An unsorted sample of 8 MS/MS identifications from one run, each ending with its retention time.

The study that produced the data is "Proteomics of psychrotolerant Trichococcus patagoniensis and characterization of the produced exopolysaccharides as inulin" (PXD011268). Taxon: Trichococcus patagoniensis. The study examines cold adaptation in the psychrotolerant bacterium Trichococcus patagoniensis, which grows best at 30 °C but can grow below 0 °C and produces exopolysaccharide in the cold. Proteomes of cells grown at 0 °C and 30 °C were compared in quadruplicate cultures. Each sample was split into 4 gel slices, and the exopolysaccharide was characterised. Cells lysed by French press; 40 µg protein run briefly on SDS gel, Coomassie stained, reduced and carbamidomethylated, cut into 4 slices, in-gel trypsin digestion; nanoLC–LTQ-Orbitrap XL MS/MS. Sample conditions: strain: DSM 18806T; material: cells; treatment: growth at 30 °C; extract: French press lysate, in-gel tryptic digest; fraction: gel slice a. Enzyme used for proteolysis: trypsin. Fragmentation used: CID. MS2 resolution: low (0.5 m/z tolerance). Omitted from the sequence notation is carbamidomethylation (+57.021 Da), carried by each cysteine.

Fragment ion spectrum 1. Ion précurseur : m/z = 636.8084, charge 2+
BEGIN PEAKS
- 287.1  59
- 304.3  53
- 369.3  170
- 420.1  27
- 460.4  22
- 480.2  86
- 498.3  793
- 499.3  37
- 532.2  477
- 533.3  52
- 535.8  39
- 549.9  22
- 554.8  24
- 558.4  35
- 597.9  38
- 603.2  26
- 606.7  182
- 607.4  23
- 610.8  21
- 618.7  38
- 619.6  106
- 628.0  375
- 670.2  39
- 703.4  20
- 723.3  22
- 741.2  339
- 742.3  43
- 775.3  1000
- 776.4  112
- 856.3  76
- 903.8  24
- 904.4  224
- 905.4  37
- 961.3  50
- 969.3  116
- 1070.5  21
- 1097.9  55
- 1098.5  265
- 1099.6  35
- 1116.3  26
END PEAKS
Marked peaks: 775.3: b(7), 498.3: y(4), 532.2: b(4), 628.0: precursor-H2O++, 741.2: y(7), 1098.5: b(10), 904.4: b(8), 369.3: y(3), 969.3: y(9), 776.4: b(7) M+1, 480.2: y(4)-H2O, 856.3: y(8), 287.1: b(2)-NH3, 304.3: b(2), 533.3: b(4) M+1, 961.3: b(9), 742.3: y(7) M+1, 670.2: y(6), 905.4: b(8) M+1, 499.3: y(4) M+1, 1099.6: b(10) M+1, 603.2: b(5), 723.3: y(7)-H2O, 1070.5: a(10)
Assignment: FRLDAGDEGHR
Assignment confidence: 99%
RT (min): 16.8

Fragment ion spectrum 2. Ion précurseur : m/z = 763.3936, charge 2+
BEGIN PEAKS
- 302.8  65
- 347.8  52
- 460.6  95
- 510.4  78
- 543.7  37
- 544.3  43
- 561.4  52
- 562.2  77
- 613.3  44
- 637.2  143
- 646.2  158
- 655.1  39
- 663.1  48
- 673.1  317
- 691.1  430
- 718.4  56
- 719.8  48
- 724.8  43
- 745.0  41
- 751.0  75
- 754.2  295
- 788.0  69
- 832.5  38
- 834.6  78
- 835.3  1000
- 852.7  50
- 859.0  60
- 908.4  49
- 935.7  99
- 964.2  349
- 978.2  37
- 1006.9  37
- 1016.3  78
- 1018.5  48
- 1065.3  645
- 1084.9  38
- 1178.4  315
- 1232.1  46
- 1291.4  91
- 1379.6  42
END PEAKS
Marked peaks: 835.3: y(7), 1065.3: y(9), 691.1: b(6), 964.2: y(8), 673.1: b(6)-H2O, 1178.4: y(10), 754.2: precursor-H2O++, 646.2: y(11)++, 637.2: y(11)-H2O++, 1291.4: y(11), 1016.3: b(9), 562.2: b(5), 788.0: b(7), 347.8: b(3), 663.1: a(6), 544.3: b(5)-H2O, 1379.6: b(12)
Assignment: AYLLTEPDLSFEK
Assignment confidence: 99%
RT (min): 40.1

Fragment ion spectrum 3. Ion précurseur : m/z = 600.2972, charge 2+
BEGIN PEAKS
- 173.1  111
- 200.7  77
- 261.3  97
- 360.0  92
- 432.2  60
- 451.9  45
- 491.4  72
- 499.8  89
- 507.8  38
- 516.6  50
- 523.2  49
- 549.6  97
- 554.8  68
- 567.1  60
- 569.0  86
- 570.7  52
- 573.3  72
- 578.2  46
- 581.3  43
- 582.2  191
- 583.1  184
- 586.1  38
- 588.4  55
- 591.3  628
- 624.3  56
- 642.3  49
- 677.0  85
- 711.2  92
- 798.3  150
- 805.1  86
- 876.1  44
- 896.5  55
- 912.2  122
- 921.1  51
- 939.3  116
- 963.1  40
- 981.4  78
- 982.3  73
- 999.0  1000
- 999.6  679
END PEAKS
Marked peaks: 999.6: y(9), 591.3: precursor-H2O++, 798.3: y(7), 912.2: y(8), 939.3: b(9), 173.1: a(2), 549.6: y(10)++, 711.2: y(6), 360.0: y(3), 677.0: b(7), 981.4: y(9)-H2O, 624.3: y(5), 523.2: y(4)
Assignment: TVSNSSTYVNK
Assignment confidence: 99%
RT (min): 10.5

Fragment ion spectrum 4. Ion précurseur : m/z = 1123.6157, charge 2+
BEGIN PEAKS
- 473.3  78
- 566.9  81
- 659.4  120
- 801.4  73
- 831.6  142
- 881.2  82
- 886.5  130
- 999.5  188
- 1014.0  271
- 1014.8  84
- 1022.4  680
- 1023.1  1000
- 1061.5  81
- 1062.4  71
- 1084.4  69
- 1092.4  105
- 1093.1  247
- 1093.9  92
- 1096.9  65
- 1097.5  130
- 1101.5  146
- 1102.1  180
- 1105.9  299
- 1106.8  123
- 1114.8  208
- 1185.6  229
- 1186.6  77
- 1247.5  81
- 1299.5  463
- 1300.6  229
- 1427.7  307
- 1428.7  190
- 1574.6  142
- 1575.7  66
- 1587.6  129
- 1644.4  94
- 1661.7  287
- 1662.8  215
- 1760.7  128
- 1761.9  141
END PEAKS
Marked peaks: 1022.4: y(19)++, 1299.5: y(12), 1427.7: y(13), 1661.7: y(15), 1300.6: y(12) M+1, 1185.6: y(11), 1662.8: y(15) M+1, 1114.8: precursor-H2O++, 1428.7: y(13) M+1, 999.5: y(9), 1101.5: b(11)-NH3, 1574.6: y(14), 831.6: y(15)++, 1761.9: y(16) M+1, 886.5: y(8), 1587.6: b(15), 1760.7: y(16), 659.4: y(6), 881.2: y(16)++, 1061.5: b(10), 1247.5: b(12), 473.3: y(4), 1186.6: y(11) M+1, 801.4: b(8)-H2O, 1575.7: y(14) M+1
Assignment: TTPSVVSFKNGEIQVGEVAKR
Assignment confidence: 99%
RT (min): 30.2

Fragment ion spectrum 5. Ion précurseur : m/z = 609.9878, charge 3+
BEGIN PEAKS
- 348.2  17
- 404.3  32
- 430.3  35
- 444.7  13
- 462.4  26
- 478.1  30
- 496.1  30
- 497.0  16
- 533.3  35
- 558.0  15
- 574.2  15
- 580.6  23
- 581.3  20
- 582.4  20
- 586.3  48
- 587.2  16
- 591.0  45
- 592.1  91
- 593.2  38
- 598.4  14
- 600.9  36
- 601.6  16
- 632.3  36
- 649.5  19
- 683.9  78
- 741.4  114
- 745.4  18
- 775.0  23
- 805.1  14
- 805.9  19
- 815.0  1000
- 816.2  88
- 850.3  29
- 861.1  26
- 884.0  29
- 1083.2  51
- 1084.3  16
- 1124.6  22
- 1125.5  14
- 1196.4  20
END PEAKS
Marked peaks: 815.0: y(13)++, 741.4: y(12)++, 683.9: y(11)++, 586.3: y(14)+++, 632.3: y(5), 533.3: y(4), 404.3: y(3), 462.4: b(4), 1124.6: y(9), 1196.4: b(10), 1125.5: y(9) M+1
Assignment: AKFDEITYDLVERTK
Assignment confidence: 99%
RT (min): 34.5

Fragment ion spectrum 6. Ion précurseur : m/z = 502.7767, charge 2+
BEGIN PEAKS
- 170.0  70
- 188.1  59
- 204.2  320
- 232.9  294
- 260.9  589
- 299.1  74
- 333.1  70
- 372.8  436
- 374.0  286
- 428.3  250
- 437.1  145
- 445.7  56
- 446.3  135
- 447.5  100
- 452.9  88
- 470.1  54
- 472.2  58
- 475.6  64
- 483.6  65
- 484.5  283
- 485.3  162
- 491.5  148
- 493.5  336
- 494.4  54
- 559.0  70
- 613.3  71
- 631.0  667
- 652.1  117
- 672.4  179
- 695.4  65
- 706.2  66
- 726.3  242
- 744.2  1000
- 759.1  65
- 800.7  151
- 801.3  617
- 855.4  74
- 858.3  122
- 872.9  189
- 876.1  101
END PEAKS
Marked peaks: 744.2: y(7), 631.0: y(6), 801.3: b(7), 260.9: b(2), 372.8: y(7)++, 493.5: precursor-H2O++, 204.2: y(2), 232.9: a(2), 428.3: y(8)-H2O++ or y(4)-H2O, 726.3: y(7)-H2O, 672.4: b(6), 437.1: y(8)++, 446.3: y(4), 858.3: b(8), 855.4: y(8)-H2O, 613.3: y(6)-H2O, 333.1: y(3), 559.0: b(5)
Assignment: MELGKIEGK
Assignment confidence: 99%
RT (min): 19.0

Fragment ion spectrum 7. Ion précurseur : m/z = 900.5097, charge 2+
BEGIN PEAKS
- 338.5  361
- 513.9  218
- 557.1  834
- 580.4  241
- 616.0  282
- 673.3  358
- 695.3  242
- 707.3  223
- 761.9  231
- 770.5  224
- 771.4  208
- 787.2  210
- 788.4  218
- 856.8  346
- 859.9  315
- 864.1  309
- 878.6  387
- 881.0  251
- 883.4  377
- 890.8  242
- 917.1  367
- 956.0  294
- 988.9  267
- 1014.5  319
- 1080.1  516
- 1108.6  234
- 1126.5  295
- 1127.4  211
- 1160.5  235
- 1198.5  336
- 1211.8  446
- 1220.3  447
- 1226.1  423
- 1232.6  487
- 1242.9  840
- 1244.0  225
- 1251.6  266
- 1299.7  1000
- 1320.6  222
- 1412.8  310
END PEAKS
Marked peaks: 1299.7: y(12), 557.1: y(5), 883.4: y(8), 673.3: b(7), 856.8: y(16)++, 1198.5: y(11), 1014.5: y(9), 1412.8: y(13), 1126.5: b(11)-H2O, 707.3: y(13)++
Assignment: STQAITALMNIVPEIAK
Assignment confidence: 99%
RT (min): 53.6

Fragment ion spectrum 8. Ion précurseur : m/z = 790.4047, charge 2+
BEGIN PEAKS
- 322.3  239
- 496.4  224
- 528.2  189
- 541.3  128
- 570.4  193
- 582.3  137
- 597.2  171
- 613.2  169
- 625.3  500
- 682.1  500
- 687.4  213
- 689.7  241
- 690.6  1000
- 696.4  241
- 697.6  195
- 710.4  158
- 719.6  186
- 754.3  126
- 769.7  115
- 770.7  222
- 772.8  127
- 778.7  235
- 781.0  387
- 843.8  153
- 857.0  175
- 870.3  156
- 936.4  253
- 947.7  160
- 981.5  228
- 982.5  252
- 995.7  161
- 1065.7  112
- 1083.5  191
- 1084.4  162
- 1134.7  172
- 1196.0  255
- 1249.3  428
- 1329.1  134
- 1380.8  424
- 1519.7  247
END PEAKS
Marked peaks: 690.6: y(11)++, 682.1: y(11)-H2O++, 625.3: y(10)++, 1249.3: y(10), 1380.8: y(11), 781.0: precursor-H2O++, 936.4: y(7), 322.3: y(2), 981.5: b(9)-NH3, 710.4: y(5), 870.3: b(8), 582.3: y(4)
Assignment: AQMPDTLLQM(+15.99)LFR
Assignment confidence: 99%
RT (min): 54.8